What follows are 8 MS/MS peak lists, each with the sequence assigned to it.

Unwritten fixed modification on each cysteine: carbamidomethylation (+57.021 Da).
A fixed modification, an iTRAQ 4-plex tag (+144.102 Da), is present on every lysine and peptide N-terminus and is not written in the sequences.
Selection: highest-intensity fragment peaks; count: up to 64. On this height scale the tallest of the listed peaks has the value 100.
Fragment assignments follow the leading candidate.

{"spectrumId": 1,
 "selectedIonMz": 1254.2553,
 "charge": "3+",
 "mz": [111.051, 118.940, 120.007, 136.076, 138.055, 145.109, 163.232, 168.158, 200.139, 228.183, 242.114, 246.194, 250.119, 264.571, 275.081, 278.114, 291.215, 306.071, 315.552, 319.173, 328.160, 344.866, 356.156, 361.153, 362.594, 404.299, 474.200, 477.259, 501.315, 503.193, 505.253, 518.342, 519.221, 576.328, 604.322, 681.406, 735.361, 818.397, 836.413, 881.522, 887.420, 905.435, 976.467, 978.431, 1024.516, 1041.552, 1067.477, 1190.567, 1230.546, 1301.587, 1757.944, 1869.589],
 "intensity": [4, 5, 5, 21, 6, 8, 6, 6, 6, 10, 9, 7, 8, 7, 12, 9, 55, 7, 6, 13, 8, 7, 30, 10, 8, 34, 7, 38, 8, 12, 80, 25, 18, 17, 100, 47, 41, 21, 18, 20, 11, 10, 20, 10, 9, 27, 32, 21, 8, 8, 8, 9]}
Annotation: 291.215 (y(1) +K) | 404.299 (y(2) +L) | 518.342 (y(3) +N) | 681.406 (y(4) +Y) | 881.522 (y(6) +SI) | 1041.552 (y(7) +C) | 319.173 (b(2) +SS) | 505.253 (b(3) +W) | 604.322 (b(4) +V) | 735.361 (b(5) +M) | 836.413 (b(6) +T) | 1067.477 (b(8) +CA) | 1230.546 (b(9) +Y) | 1301.587 (b(10) +A) | 501.315 (y(3)-NH3) | 818.397 (b(6)-H2O) | 978.431 (b(7)-H2O) | 477.259 (a(3)) | 576.328 (a(4)) | 242.114 (internal-PSG) | 250.119 (internal-NY-CO) | 275.081 (internal-CGG) | 278.114 (internal-NY) | 356.156 (internal-PSGN) | 361.153 (internal-ICS) | 503.193 (internal-DNIC) | 519.221 (internal-PSGNY) | 136.076 (Y immonium) | 145.109 (tag ion)
Rank 1: SSWVMTCAYAPSGNYVACGGLDNICSIYNLK with an M+1 precursor
Match probability: 85%

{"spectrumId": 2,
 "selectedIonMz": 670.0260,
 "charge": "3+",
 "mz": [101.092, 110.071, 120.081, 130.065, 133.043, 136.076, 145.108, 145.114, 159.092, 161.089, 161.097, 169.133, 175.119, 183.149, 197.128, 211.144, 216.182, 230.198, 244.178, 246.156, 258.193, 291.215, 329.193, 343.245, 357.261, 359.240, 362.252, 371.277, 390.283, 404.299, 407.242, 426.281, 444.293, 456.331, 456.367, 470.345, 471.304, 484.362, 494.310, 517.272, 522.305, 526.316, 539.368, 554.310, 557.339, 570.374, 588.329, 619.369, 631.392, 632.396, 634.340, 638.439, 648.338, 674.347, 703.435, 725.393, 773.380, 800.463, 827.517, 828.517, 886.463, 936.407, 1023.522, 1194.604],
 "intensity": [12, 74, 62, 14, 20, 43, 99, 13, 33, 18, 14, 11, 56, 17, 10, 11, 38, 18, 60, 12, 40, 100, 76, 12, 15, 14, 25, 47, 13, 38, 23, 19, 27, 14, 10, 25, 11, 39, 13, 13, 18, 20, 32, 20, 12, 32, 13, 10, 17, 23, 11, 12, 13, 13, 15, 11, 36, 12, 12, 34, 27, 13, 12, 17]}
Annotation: 175.119 (y(1) +R) | 329.193 (y(3) +GP) | 773.380 (y(7)) | 886.463 (y(8) +L) | 1023.522 (y(9) +H) | 258.193 (b(1) +L) | 371.277 (b(2) +L) | 484.362 (b(3) +L) | 638.439 (b(5) +PG) | 230.198 (a(1)) | 456.367 (a(3)) | 110.071 (H immonium) | 133.043 (C(cam) immonium) | 159.092 (W immonium) | 145.108 (tag ion)
Rank 1: LLLPGWCHLTVEDGPR with an M+1 precursor
Match probability: 99%

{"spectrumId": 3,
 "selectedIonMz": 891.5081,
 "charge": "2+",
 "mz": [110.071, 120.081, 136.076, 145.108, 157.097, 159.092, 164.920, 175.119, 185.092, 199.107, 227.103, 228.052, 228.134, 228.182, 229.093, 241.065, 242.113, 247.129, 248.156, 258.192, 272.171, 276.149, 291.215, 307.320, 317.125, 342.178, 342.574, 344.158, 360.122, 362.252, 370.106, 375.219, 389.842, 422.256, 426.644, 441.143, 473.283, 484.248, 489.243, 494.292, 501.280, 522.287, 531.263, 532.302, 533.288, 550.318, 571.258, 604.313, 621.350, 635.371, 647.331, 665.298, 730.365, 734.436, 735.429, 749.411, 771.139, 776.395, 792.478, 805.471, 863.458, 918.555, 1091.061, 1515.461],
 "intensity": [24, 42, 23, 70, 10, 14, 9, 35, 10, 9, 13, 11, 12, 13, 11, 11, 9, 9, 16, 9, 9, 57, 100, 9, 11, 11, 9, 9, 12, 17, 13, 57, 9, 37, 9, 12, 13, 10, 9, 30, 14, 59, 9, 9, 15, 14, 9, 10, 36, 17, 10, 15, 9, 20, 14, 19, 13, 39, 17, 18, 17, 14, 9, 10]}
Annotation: 291.215 (y(1) +K) | 422.256 (y(2) +M) | 550.318 (y(3) +Q) | 621.350 (y(4) +A) | 734.436 (y(5) +L) | 805.471 (y(6) +A) | 918.555 (y(7) +I) | 276.149 (b(1) +M) | 375.219 (b(2) +V) | 522.287 (b(3) +F) | 635.371 (b(4) +I) | 749.411 (b(5) +N) | 863.458 (b(6) +N) | 532.302 (y(3)-H2O) | 533.288 (y(3)-NH3) | 248.156 (a(1)) | 494.292 (a(3)) | 228.134 (internal-IN) | 229.093 (internal-NN) | 342.178 (internal-INN) | 489.243 (internal-FINN) | 120.081 (F immonium) | 145.108 (tag ion)
Rank 1: MVFINNIALAQMK with an M+1 precursor
Match probability: 99%

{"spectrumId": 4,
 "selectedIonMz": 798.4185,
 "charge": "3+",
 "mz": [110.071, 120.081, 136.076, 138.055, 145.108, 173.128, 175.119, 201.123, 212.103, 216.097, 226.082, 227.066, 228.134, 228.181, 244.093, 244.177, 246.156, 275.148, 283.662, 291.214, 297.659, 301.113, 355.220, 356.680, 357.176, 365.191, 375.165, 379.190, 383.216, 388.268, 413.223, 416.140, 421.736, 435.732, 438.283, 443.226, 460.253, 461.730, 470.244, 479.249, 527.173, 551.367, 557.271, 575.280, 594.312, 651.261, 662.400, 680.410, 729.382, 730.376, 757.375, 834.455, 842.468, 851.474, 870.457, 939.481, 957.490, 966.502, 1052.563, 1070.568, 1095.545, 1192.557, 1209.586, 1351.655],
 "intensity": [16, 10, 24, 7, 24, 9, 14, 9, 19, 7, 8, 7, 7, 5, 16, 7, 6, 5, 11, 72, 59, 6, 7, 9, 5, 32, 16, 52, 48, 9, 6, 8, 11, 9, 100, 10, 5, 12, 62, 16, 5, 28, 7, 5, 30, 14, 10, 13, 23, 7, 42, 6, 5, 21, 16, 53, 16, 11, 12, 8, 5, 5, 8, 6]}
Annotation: 291.214 (y(1) +K) | 438.283 (y(2) +F) | 551.367 (y(3) +I) | 680.410 (y(4) +E) | 851.474 (y(6) +GN) | 966.502 (y(7) +D) | 1095.545 (y(8) +E) | 1209.586 (y(9) +N) | 246.156 (b(1) +T) | 383.216 (b(2) +H) | 594.312 (b(4) +PN) | 297.659 (b(4)++) | 757.375 (b(5) +Y) | 379.190 (b(5)++) | 870.457 (b(6) +I) | 435.732 (b(6)++) | 957.490 (b(7) +S) | 479.249 (b(7)++) | 1070.568 (b(8) +I) | 662.400 (y(4)-H2O) | 834.455 (y(6)-NH3) | 1192.557 (y(9)-NH3) | 939.481 (b(7)-H2O) | 470.244 (b(7)-H2O++) | 1052.563 (b(8)-H2O) | 355.220 (a(2)) | 729.382 (a(5)) | 842.468 (a(6)) | 173.128 (internal-IS-CO) | 201.123 (internal-IS) | 212.103 (internal-PN) | 216.097 (internal-NE-CO) | 226.082 (internal-NE-H2O) | 228.134 (internal-IN) | 244.093 (internal-NE) | 301.113 (internal-GNE) | 357.176 (internal-INE) | 375.165 (internal-PNY) | 416.140 (internal-NEDG) | 575.280 (internal-PNYIS) | 110.071 (H immonium) | 120.081 (F immonium) | 136.076 (Y immonium) | 145.108 (tag ion)
Rank 1: THPNYISIINEDGNEIFK with an M+1 precursor
Match probability: 99%

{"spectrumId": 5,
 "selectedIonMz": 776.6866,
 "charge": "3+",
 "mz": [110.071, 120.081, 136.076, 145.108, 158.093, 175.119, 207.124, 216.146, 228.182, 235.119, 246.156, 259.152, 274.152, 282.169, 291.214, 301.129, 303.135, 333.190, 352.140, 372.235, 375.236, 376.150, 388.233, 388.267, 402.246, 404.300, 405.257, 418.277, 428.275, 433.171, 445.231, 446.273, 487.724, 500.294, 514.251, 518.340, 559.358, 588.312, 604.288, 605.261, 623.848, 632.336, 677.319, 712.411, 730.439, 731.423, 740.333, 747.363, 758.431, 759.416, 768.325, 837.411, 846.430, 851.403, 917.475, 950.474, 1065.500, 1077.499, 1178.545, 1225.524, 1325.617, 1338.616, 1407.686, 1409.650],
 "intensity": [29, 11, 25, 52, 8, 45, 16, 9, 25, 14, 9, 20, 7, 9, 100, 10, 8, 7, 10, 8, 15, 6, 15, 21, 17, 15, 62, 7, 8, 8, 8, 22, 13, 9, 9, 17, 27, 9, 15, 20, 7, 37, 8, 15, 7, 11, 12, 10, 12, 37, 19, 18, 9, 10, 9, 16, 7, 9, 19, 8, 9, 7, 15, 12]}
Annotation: 175.119 (y(1) +R) | 402.246 (y(3) +NI) | 632.336 (y(5) +TE) | 747.363 (y(6) +D) | 846.430 (y(7) +V) | 917.475 (y(8) +A) | 1077.499 (y(9) +C) | 1178.545 (y(10) +T) | 1325.617 (y(11) +F) | 282.169 (b(1) +H) | 445.231 (b(2) +Y) | 605.261 (b(3) +C) | 303.135 (b(3)++) | 768.325 (b(4) +Y) | 158.093 (y(1)-NH3) | 740.333 (a(4)) | 110.071 (H immonium) | 120.081 (F immonium) | 136.076 (Y immonium) | 145.108 (tag ion)
Rank 1: HYCYPHFTCAVDTENIR with an M+1 precursor
Match probability: 99%

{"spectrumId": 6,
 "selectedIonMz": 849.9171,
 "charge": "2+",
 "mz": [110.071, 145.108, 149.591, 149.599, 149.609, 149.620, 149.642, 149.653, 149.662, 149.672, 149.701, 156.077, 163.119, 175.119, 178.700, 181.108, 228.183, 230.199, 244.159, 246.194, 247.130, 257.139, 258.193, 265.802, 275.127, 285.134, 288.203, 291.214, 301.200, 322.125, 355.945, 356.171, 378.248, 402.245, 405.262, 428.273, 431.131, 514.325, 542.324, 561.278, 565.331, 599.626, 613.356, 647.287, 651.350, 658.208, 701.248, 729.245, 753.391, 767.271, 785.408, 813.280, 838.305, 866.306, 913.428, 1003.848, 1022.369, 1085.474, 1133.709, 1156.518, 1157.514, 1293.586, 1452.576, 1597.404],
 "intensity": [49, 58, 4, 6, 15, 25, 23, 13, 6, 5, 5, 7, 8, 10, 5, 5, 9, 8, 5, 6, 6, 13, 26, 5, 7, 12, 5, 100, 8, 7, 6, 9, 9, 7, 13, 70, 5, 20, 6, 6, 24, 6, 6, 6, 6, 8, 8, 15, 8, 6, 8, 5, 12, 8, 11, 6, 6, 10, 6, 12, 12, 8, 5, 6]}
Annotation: 291.214 (y(1) +K) | 428.273 (y(2) +H) | 565.331 (y(3) +H) | 753.391 (y(5) +GM) | 913.428 (y(6) +C) | 1085.474 (y(8) +GD) | 1156.518 (y(9) +A) | 1293.586 (y(10) +H) | 647.287 (y(10)++) | 258.193 (b(1) +I) | 405.262 (b(2) +F) | 542.324 (b(3) +H) | 613.356 (b(4) +A) | 785.408 (b(6) +GD) | 230.199 (a(1)) | 514.325 (a(3)) | 247.130 (internal-HH-CO) | 257.139 (internal-FH-CO) | 275.127 (internal-HH) | 285.134 (internal-FH) | 356.171 (internal-FHA) | 110.071 (H immonium) | 145.108 (tag ion) | 1157.514 (y(9) 13C)
Rank 1: IFHAGDCGMHHK with an M+1 precursor
Match probability: 99%

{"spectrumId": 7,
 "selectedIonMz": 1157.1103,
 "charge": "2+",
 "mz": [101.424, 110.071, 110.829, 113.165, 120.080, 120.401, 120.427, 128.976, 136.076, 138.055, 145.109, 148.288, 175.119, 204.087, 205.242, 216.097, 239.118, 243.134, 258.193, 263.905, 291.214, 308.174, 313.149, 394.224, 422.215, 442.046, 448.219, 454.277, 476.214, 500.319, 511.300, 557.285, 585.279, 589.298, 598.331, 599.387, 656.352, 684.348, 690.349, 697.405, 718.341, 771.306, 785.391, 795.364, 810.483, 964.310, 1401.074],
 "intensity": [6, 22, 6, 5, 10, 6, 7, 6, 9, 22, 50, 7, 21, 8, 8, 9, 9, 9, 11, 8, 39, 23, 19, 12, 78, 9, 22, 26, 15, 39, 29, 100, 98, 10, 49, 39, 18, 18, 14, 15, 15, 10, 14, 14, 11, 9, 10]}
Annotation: 291.214 (y(1) +K) | 454.277 (y(2) +Y) | 511.300 (y(3) +G) | 598.331 (y(4) +S) | 697.405 (y(5) +V) | 810.483 (y(6) +L) | 308.174 (b(1) +Y) | 422.215 (b(2) +N) | 585.279 (b(3) +Y) | 684.348 (b(4) +V) | 785.391 (b(5) +T) | 656.352 (y(10)-H2O++) | 394.224 (a(2)) | 557.285 (a(3)) | 216.097 (internal-TN) | 243.134 (internal-LE) | 313.149 (internal-PTN) | 476.214 (internal-PTNY) | 589.298 (internal-PTNYL) | 718.341 (internal-PTNYLE) | 136.076 (Y immonium) | 145.109 (tag ion)
Rank 1: YNYVTPTNYLELVSGYK with an M+1 precursor
Match probability: 99%

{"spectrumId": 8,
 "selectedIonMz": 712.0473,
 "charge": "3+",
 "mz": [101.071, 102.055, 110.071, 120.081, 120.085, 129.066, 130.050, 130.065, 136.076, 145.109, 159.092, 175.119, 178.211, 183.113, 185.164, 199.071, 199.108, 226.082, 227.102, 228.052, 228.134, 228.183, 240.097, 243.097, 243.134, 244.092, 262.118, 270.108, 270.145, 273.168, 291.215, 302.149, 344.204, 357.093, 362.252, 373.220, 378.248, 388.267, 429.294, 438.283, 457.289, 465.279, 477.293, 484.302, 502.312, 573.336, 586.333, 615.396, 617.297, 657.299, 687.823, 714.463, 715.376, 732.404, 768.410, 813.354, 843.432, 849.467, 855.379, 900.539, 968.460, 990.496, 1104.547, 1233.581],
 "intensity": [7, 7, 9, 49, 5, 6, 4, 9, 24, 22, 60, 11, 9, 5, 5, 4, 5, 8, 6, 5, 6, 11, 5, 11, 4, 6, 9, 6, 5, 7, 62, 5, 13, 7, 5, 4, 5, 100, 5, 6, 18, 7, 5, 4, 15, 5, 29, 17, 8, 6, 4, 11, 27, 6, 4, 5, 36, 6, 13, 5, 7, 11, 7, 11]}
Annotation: 291.215 (y(1) +K) | 388.267 (y(2) +P) | 502.312 (y(3) +N) | 615.396 (y(4) +L) | 714.463 (y(5) +V) | 900.539 (y(6) +W) | 273.168 (b(1) +Q) | 344.204 (b(2) +A) | 457.289 (b(3) +L) | 586.333 (b(4) +E) | 715.376 (b(5) +E) | 843.432 (b(6) +Q) | 990.496 (b(7) +F) | 1104.547 (b(8) +N) | 1233.581 (b(9) +E) | 484.302 (y(3)-H2O) | 429.294 (a(3)) | 226.082 (internal-NE-H2O) | 228.134 (internal-LN) | 243.134 (internal-LE) | 244.092 (internal-NE) | 262.118 (internal-FN) | 101.071 (Q immonium) | 102.055 (E immonium) | 120.081 (F immonium) | 159.092 (W immonium) | 145.109 (tag ion)
Rank 1: QALEEQFNEWVLNPK with an M+1 precursor
Match probability: 99%

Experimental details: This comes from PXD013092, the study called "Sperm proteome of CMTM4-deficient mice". Source organism: Mus musculus. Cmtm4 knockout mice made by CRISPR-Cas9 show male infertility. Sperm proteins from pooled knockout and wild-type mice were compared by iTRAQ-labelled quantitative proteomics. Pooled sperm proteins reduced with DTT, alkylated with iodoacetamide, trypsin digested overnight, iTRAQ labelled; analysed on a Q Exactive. Conditions of this sample: material: sperm; itraq mix: Cmtm4 knockout and wild type. Enzymatic digestion was performed using trypsin. The mass spectrometer used for acquisition was Q Exactive.